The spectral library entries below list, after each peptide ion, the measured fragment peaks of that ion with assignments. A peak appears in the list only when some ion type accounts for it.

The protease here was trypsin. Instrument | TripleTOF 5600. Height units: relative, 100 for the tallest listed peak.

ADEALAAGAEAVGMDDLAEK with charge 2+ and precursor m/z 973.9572
* 316.111=75 "b3"
* 387.155=65 "b4"
* 500.233=41 "b5"
* 571.279=36 "b6"
* 575.311=26 "y5"
* 690.325=19 "y6"
* 699.324=18 "b8"
* 878.405=100 "y8"
* 938.443=18 "y19(2+)"
* 977.469=56 "y9"
* 1048.501=40 "y10"
* 1177.553=25 "y11"
* 1305.606=93 "y13"
* 1376.664=63 "y14"
* 1447.671=26 "y15"
Conf.: 0.99